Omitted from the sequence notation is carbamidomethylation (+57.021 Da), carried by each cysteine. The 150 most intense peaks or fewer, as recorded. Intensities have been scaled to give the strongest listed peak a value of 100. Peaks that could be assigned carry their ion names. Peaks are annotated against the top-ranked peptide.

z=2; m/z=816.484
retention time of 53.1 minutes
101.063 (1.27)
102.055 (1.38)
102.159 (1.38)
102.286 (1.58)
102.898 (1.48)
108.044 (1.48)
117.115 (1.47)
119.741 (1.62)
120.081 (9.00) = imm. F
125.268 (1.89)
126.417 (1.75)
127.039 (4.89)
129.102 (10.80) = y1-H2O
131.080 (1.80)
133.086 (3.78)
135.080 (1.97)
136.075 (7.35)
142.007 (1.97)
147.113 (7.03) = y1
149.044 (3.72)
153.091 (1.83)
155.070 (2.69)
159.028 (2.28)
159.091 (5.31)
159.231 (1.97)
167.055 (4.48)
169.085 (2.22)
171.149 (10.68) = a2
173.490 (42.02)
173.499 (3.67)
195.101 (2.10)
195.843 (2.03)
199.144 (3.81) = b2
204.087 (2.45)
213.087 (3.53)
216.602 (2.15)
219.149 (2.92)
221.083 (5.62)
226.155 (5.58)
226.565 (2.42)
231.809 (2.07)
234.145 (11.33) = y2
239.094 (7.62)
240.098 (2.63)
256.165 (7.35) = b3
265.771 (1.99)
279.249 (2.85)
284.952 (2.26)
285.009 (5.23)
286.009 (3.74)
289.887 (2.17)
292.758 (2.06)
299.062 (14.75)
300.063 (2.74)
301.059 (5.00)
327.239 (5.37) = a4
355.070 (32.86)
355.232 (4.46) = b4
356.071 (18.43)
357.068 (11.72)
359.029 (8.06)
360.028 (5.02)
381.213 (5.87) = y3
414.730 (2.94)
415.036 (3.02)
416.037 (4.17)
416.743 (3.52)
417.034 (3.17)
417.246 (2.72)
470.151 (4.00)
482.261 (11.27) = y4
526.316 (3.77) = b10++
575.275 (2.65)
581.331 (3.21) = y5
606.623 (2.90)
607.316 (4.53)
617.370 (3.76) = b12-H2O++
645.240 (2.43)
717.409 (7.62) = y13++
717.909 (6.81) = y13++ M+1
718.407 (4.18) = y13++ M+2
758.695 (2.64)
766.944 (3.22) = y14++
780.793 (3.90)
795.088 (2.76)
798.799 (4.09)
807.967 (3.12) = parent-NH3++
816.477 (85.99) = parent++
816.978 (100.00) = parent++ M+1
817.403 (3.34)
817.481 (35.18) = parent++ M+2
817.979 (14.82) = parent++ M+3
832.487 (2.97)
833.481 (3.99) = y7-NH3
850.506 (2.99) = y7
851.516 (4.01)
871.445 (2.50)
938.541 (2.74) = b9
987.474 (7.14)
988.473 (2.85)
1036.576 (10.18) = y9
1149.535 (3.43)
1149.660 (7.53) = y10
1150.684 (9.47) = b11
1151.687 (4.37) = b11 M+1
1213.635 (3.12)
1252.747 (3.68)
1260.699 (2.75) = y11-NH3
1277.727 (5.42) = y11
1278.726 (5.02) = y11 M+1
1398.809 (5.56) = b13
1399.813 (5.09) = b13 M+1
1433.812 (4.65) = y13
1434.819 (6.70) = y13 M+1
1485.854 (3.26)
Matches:
1) VVGVQLADRIVTFSK: confident, 99%
Elemental formula: C74H126N20O21 | Measured neutral mass: 1630.953 Da | Order not fixed by the main ion series: A7-D8

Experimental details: The enzyme used for digestion was trypsin. Spectra from Orbitrap Fusion, fragmentation method HCD.